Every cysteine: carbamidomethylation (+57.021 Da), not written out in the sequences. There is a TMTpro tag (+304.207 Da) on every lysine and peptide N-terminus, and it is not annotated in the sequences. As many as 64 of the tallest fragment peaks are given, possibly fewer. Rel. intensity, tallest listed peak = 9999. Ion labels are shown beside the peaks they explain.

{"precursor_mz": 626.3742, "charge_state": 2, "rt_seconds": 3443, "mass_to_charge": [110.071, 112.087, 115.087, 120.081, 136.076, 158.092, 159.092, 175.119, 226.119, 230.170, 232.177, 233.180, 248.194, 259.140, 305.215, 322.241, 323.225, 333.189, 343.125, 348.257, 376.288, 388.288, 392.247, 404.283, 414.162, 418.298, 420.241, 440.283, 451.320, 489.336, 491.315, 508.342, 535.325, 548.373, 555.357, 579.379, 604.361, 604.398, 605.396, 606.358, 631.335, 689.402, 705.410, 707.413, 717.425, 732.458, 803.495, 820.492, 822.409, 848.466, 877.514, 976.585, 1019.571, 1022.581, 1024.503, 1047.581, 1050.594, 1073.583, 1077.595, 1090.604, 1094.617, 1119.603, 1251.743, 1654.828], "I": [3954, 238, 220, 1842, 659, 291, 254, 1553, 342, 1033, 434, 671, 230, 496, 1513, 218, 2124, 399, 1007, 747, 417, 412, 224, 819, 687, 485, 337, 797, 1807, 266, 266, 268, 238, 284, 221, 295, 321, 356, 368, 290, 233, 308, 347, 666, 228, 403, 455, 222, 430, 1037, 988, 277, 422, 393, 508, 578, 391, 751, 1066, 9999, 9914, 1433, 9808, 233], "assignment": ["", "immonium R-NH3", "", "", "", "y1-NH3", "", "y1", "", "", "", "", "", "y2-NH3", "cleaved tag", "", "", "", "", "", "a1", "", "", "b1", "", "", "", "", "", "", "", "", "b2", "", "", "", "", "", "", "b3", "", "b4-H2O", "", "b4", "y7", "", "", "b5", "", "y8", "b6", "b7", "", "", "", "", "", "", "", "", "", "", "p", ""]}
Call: VMATIGVTR (0.90)
PTMs: only the fixed ones
Explained intensity: 28%
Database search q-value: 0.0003

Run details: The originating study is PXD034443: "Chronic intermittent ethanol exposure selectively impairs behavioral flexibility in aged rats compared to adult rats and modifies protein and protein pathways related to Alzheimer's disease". In terms of species, the sample is from Rattus norvegicus. Recorded for this sample: material: hippocampus; time: aged (70 weeks old at start); tmt mix: ethanol gavage and water gavage rats; fraction: 15. The proteins had been digested by trypsin. Note that the instrument was Q Exactive HF.